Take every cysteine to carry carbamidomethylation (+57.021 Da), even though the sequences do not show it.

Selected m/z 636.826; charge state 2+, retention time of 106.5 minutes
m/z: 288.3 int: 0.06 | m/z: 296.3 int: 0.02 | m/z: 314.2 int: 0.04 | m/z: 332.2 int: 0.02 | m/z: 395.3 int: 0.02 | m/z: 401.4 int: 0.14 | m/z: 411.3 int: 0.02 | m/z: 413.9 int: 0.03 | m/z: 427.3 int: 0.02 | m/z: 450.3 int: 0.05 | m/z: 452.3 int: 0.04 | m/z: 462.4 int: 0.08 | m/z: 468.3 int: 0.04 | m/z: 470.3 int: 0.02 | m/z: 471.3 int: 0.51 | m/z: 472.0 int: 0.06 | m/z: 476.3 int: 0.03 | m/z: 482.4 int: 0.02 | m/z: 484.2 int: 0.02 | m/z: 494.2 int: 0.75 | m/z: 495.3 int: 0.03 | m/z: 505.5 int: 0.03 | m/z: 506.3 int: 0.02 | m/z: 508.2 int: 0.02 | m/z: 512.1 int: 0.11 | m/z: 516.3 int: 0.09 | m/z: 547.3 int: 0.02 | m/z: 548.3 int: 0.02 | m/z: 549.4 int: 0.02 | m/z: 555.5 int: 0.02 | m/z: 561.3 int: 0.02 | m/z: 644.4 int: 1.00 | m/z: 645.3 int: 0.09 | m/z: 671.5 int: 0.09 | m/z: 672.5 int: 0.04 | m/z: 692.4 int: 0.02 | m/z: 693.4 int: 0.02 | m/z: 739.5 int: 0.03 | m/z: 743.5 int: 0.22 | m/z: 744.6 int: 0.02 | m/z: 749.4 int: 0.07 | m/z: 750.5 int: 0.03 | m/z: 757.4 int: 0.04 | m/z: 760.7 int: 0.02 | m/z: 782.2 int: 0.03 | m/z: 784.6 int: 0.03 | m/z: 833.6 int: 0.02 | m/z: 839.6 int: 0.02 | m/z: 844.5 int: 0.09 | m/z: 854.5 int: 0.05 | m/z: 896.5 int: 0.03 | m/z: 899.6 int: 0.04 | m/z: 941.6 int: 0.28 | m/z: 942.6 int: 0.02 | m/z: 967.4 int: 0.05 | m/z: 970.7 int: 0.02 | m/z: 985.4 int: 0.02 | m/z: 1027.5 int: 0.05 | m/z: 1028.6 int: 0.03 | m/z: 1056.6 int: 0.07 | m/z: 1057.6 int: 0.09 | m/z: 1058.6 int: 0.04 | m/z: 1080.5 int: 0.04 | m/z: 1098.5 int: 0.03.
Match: ESDPTVQDLLR
ID confidence: high, 99%
Not ruled out: n/a
Modifications: none
Monoisotopic mass: 1271.6357 Da
Explained intensity: 59%
Cleavages seen: 9 of 10
Measured neutral mass: 1271.637 Da
Residues whose order the peaks leave open: E1-S2
Labelled peaks: y5+ (644.4), y8++ (471.3), y8+ (941.6), y6+ (743.5), y3+ (401.4), b5-H2O+ (512.1), y7+ (844.5), y4+ (516.3), y5+ 13C (645.3), y9+ (1056.6), y2+ (288.3), b9-H2O+ (967.4), b8-H2O+ (854.5), b3-H2O+ (314.2), b10-H2O+ (1080.5), b7+ (757.4), b10+ (1098.5), b7-H2O+ (739.5), b4-H2O+ (411.3), y6+ 13C (744.6), b9+ (985.4), b3+ (332.2), y8+ 13C (942.6)

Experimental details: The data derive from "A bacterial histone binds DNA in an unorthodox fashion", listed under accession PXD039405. Digestion protease: trypsin. Spectra were acquired by CID fragmentation. Fragment tolerance: 0.5 m/z.